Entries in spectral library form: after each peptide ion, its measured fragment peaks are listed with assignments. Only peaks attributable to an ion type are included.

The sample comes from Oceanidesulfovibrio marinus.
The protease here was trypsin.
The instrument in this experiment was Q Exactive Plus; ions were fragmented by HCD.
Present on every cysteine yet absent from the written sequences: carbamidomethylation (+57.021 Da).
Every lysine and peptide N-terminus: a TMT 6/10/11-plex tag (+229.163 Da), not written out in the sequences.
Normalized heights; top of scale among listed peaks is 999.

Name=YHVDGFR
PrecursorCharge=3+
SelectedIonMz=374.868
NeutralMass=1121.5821
peak_mz|relative abundance|ion
110.071|889|immonium H
112.087|43|immonium R-NH3
120.081|225|immonium F
158.092|137|y1-NH3
175.119|421|y1
230.170|402|cleaved tag
265.649|429|b2^2
362.181|61|y3-NH3
365.238|214|a1
365.683|52|y6^2
372.697|120|b4^2
379.208|999|y3
393.233|793|b1
477.207|71|y4-NH3
494.235|841|y4
502.296|242|a2
530.292|823|b2
593.303|266|y5
END
Estimated confidence: almost certain

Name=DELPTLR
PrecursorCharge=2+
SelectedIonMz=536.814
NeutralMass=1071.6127
peak_mz|relative abundance|ion
112.087|89|immonium R-NH3
158.092|179|y1-NH3
175.119|999|y1
230.170|430|cleaved tag
271.176|140|y2-NH3
345.196|205|b1
469.276|116|y4-NH3
474.237|269|b2
486.304|110|y4
527.810|133|p-H2O^2
587.323|481|b3
599.387|198|y5
728.428|213|y6
767.414|127|b5-H2O
785.424|249|b5
898.504|81|b6
END
Estimated confidence: almost certain

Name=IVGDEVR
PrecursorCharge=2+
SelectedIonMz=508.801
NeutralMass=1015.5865
peak_mz|relative abundance|ion
102.055|44|immonium E
112.087|55|immonium R-NH3
158.092|162|y1-NH3
175.119|672|y1
230.170|415|cleaved tag
257.160|64|y2-NH3
274.187|999|y2
315.259|123|a1
343.254|223|b1
403.229|354|y3
442.322|92|b2
499.796|50|p-H2O^2
575.275|66|y5
614.370|477|b4
674.347|121|y6
715.418|103|a5
743.413|576|b5
842.489|80|b6
END
Estimated confidence: almost certain